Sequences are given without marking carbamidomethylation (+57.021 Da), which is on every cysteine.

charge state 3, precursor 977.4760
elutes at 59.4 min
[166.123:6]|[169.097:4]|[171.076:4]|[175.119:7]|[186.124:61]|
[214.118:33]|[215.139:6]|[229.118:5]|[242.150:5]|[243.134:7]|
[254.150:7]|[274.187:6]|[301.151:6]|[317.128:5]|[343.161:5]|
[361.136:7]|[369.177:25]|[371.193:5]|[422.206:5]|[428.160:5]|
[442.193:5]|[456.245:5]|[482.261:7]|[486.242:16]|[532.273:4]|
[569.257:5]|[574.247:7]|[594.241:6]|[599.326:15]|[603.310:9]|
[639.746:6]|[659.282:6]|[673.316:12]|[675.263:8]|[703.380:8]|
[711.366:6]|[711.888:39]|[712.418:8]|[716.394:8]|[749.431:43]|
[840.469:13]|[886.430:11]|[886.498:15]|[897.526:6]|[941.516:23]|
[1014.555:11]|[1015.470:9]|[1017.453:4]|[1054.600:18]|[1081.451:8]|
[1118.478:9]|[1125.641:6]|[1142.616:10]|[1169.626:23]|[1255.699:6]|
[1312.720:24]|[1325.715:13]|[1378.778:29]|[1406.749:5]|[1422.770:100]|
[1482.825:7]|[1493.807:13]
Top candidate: GAGETQACGSGACAAVAVGIQQGLLAEEVR
Estimated probability: 90%
Other possibilities: -
Calculated monoisotopic mass: 2929.4022 Da
Precursor mass error: +1.4 ppm
Order not shown by the fragments: G1-V16, A17-V18, G23-L24
Peak labels: {"175.119": "y1", "274.187": "y2", "532.273": "y4", "603.310": "y5", "716.394": "y6", "886.498": "y8", "1014.555": "y9", "1142.616": "y10", "1255.699": "y11", "1312.720": "y12", "1482.825": "y14"}

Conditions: Sample species: Escherichia coli. Sample details: run type: fraction series; strain: K12; material: affinity pull-down eluate from cell lysate; genotype: SPA-tagged nusG; treatment: anti-FLAG pull-down, bait NusG; extract: sulfo-SDA crosslinked tryptic peptides, peptide size exclusion fraction; fraction: SEC fraction 08. Peptides were generated by digestion with trypsin. Note that the instrument was Orbitrap Fusion Lumos.